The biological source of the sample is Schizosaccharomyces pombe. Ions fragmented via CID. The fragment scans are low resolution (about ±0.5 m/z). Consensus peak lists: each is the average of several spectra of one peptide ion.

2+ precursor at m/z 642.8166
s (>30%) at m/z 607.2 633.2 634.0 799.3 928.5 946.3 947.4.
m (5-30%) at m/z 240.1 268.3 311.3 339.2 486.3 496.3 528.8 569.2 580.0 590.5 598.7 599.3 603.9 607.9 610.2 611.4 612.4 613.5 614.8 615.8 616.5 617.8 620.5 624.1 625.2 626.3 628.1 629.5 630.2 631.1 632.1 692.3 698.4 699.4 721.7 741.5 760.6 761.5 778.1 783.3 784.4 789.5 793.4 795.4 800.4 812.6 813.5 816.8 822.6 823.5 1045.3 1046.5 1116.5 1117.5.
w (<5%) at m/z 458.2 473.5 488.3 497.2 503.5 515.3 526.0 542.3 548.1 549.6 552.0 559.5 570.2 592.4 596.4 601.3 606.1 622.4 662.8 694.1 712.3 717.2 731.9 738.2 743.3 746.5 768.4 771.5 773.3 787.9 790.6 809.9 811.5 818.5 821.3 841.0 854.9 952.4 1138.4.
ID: APAVFTSDYWK
Confidence: firm
Modified residues: none
Formula: C62H85N13O17
Calculated monoisotopic mass: 1283.6186 Da
Explained intensity: 39%
Source protein: Uncharacterized protein C594.02c (SPCC594.02c, O74505)
Residues: 2-12
Fragment assignments: 496.3 is y3 +YWK | 698.4 is y5 +SD | 799.3 is y6 +T | 946.3 is y7 +F | 1045.3 is y8 +V | 1116.5 is y9 +A | 607.2 is y10++ +P | 240.1 is b3 +APA | 339.2 is b4 +V | 486.3 is b5 +F | 789.5 is b8 +TSD | 952.4 is b9 +Y | 1138.4 is b10 +W | 569.2 is b6-H2O | 311.3 is a4 | 497.2 is y3 M+1 | 699.4 is y5 M+1 | 790.6 is b8 M+1 | 800.4 is y6 M+1 | 947.4 is y7 M+1 | 1046.5 is y8 M+1 | 1117.5 is y9 M+1